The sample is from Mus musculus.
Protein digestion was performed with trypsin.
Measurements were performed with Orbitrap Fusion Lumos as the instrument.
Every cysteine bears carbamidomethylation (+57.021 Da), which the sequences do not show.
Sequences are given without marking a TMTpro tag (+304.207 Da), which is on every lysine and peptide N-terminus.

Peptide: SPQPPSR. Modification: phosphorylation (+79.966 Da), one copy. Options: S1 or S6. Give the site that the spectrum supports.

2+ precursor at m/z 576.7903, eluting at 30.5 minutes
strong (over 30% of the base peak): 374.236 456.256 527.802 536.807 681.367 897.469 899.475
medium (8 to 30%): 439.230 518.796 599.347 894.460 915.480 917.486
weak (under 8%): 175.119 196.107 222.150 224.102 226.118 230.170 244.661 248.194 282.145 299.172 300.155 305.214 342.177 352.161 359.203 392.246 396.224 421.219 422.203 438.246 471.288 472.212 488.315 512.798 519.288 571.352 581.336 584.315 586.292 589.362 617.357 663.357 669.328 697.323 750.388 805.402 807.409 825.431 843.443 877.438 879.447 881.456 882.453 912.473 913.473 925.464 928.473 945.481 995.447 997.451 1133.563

The ions y4 at 456.256, y6 at 681.367 and b3 at 697.323 fit S1 and not S6. S1 is the modified position, so the peptide reads S[Phospho]PQPPSR.

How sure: almost certain
Labelled peaks: y1 at 175.119 | y3 at 359.203 | y4 at 456.256 | y5 at 584.315 | y6 at 681.367 | b1 at 472.212 | b3 at 697.323 | y3-NH3 at 342.177 | y4-H2O at 438.246 | y4-NH3 at 439.230 | y6-H2O at 663.357 | b2-H3PO4 at 471.288 | b3-H3PO4 at 599.347 | a3 at 669.328 | precursor-H3PO4 2+ at 527.802 | internal PPS at 282.145 | intact tag at 305.214